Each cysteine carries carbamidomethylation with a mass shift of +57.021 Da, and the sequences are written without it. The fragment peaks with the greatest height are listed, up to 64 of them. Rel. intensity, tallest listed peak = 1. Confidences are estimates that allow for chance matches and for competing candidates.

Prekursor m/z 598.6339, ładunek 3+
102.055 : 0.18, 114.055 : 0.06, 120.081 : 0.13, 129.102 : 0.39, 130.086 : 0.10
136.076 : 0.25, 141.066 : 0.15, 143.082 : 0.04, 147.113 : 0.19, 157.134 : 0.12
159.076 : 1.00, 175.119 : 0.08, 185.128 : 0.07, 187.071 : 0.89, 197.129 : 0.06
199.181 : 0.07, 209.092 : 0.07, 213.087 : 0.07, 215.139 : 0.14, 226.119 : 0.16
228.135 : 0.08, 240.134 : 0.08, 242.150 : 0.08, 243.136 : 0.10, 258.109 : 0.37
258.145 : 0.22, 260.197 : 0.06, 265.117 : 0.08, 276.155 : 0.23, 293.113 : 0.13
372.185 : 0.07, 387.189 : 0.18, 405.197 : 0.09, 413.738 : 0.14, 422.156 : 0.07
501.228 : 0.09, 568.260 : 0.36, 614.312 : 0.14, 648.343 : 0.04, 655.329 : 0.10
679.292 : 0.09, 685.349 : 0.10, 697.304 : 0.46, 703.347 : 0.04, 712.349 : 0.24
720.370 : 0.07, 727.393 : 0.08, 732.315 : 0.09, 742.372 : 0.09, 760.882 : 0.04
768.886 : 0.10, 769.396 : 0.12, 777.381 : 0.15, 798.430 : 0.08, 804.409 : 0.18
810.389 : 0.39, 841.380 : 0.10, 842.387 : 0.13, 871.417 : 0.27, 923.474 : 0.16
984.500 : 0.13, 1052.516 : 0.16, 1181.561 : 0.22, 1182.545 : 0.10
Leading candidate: DAALNKEELLEYEEK
Estimated confidence: 0.99
Elemental formula: C78H124N18O30; Calculated mass: 1792.8731 Da; Matched intensity: 77%; Protein match: Ubiquitin carboxyl-terminal hydrolase 5 (USP5, P45974); Position in protein: 494-508; Organism: Homo sapiens; Precursor neutral mass: 1792.880 Da; Residues whose order the peaks leave open: D1-A2
Fragment assignments: 147.113 y1 | 276.155 y2 | 405.197 y3 | 568.260 y4 | 697.304 y5 | 810.389 y6 | 923.474 y7 | 1052.516 y8 | 1181.561 y9 | 655.329 y10(2+) | 712.349 y11(2+) | 768.886 y12(2+) | 804.409 y13(2+) | 187.071 b2 | 258.109 b3 | 742.372 b7 | 871.417 b8 | 984.500 b9 | 129.102 y1-H2O | 130.086 y1-NH3 | 258.145 y2-H2O | 387.189 y3-H2O | 679.292 y5-H2O | 703.347 y11-H2O(2+) | 159.076 a2 | 143.082 int(AA) | 157.134 int(AL-CO) | 185.128 int(AL) | 215.139 int(EL-CO) | 228.135 int(LN) | 243.136 int(EL) | 265.117 int(EY-CO) | 293.113 int(EY) | 372.185 int(NKE) | 422.156 int(EYE) | 501.228 int(NKEE) | 102.055 imm(E) | 136.076 imm(Y)

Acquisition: Sample organism: Homo sapiens. Sample conditions: fraction: 05. Method used for fragmentation: HCD.